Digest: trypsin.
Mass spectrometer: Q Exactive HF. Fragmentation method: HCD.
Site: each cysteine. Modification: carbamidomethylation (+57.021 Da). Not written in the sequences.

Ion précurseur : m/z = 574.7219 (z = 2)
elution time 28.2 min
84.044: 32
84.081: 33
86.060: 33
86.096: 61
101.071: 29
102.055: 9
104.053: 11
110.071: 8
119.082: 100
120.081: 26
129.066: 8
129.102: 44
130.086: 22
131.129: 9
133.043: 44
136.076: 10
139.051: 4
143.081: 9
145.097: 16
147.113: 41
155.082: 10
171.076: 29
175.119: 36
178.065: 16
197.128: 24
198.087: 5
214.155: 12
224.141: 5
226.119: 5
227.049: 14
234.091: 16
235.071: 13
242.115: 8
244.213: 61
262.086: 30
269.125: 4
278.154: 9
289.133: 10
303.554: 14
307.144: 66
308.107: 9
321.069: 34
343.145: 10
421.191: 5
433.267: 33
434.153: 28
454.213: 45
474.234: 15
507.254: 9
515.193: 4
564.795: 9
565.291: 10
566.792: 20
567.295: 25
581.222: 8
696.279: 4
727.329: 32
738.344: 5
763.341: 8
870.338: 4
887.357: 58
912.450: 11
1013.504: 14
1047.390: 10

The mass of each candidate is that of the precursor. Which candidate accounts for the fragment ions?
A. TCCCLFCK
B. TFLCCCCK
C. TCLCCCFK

The answer is A, TCCCLFCK. Matched b and y ions per candidate: 8 for A, 3 for B and 5 for C.

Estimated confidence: confident
Assigned peaks: Imm-K-NH3 84.081, Imm-L/I 86.096, Imm-F 120.081, y1-H2O 129.102, y1-NH3 130.086, Imm-C(cam) 133.043, y1 147.113, a2 234.091, b2 262.086, y2-H2O 289.133, y2 307.144, internal CLF 421.191, internal CCL 434.153, y3 454.213, y4 567.295, internal CCLF 581.222, y5 727.329, y6-NH3 870.338, y6 887.357, y7 1047.390